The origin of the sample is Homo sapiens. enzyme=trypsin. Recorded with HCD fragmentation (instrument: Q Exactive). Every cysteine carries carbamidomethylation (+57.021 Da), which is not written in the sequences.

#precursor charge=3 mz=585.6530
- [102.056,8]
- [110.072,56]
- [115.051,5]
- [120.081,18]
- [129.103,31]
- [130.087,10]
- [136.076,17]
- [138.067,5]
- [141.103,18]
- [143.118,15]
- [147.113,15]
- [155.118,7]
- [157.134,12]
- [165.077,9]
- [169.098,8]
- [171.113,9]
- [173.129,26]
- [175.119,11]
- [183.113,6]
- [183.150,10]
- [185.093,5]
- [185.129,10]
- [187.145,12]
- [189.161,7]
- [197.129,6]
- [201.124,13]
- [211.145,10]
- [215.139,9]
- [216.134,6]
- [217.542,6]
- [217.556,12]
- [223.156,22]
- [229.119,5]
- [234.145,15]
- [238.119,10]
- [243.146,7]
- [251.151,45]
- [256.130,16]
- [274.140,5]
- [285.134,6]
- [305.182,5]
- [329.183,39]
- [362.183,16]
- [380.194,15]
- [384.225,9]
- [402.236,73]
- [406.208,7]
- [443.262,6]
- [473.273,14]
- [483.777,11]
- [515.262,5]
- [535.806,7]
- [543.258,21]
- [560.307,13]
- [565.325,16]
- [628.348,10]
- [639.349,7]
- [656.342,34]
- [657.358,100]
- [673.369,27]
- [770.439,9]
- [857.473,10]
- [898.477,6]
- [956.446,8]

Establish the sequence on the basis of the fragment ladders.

Charge 3+ and m/z 585.6530 put the neutral mass of the precursor at 1753.937 Da.

y series, reading in from the C-terminus, initial value water plus a proton (19.018):
y1 147.113: +128.095 = K
y2 234.145: +87.032 = S
y3 305.182: +71.037 = A
y4 402.236: +97.054 = P
y5 473.273: +71.037 = A
y6 560.307: +87.034 = S
y7 657.358: +97.051 = P
y8 770.439: +113.081 = L/I
y9 857.473: +87.034 = S
Subtracting the last y ion from MH+: 897.47 = an open gap

b series from the N-terminal end, starting value H+ (1.007):
b2 251.151: +250.144 = maybe H + L/I; order not shown
b3 380.194: +129.043 = E
b4 543.258: +163.064 = Y
b5 656.342: +113.084 = L/I
b? 898.477: +242.135 = maybe E + L/I, or K + N; order not shown

Putting the steps together: [gap 250.144]EYL[gap 242.135]SLPSAPASK. This is not a full sequence. I and L are not distinguished.

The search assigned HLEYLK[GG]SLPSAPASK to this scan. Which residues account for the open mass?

The gap of 250.144 is HL, calculated 250.143.
The gap of 242.135 is K[GG], calculated 242.138.
Calculated mass 1753.936 Da; observed 1753.937 Da.

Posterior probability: 0.99
Ion assignments: 147.113 [y1], 234.145 [y2], 305.182 [y3], 402.236 [y4], 473.273 [y5], 560.307 [y6], 657.358 [y7], 329.183 [y7++], 770.439 [y8], 857.473 [y9], 251.151 [b2], 380.194 [b3], 543.258 [b4], 656.342 [b5], 898.477 [b6], 129.103 [y1-H2O], 130.087 [y1-NH3], 216.134 [y2-H2O], 384.225 [y4-H2O], 639.349 [y7-H2O], 362.183 [b3-H2O], 223.156 [a2], 515.262 [a4], 628.348 [a5], 141.103 [internal-AP-CO], 169.098 [internal-AP], 173.129 [internal-SL-CO], 183.113 [internal-SL-H2O], 183.150 [internal-LP-CO], 185.093 [internal-PS], 201.124 [internal-SL], 211.145 [internal-LP], 238.119 [internal-PSA-H2O], 256.130 [internal-PSA], 443.262 [internal-LK[GG]S], 102.056 [imm. E], 110.072 [imm. H], 136.076 [imm. Y]